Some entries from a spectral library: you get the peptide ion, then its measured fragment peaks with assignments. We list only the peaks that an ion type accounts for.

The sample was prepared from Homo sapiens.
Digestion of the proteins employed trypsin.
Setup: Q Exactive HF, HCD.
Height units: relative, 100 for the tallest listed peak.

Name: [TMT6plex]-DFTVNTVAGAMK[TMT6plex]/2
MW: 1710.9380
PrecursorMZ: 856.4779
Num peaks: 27
120.08 7 imm F
230.17 100 cleaved tag
345.20 67 b1
376.28 46 y1
464.27 19 a2
492.27 37 b2
507.32 23 y2
565.32 19 a3
575.30 12 b3-18
578.35 10 y3
593.31 50 b3
635.37 31 y4
664.39 13 a4
674.37 8 b4-18
692.38 22 b4
706.41 36 y5
805.48 14 y6
806.42 34 b5
879.48 9 a6
889.46 14 b6-18
906.53 11 y7
907.47 21 b6
988.53 7 b7-18
1006.54 7 b7
1020.57 14 y8
1077.58 8 b8
1134.60 6 b9
Probability: 0.99

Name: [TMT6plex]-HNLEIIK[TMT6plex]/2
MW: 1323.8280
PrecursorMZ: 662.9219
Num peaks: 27
110.07 11 imm H
200.14 2 internal-NL-28
228.13 8 internal-NL
230.17 100 cleaved tag
243.13 3 internal-LE
339.23 15 a1
357.18 7 internal-NLE
367.23 24 b1
376.28 40 y1
453.28 6 a2
470.26 3 internal-NLEI
481.27 25 b2
489.36 25 y2
566.36 9 a3
594.36 13 b3
602.44 19 y3
654.41 2 precursor-17^2
695.40 7 a4
713.48 3 y4-18
723.40 40 b4
731.49 12 y4
808.49 5 a5
836.48 19 b5
844.57 11 y5
941.59 3 y6-17
949.57 8 b6
958.61 16 y6
Probability: 0.99

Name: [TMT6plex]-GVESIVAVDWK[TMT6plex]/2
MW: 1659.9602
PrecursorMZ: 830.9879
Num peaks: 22
159.09 8 imm W
230.17 100 cleaved tag
287.19 16 b1
358.27 13 a2
376.28 36 y1
386.26 13 b2
487.31 7 a3
515.30 24 b3
562.36 51 y2
574.34 6 a4
584.33 7 b4-18
602.34 40 b4
677.38 11 y3
687.42 15 a5
697.41 6 b5-18
715.42 27 b5
776.45 5 y4
814.49 23 b6
847.49 10 y5
885.52 17 b7
946.56 7 y6
1099.62 13 b9
Probability: 0.99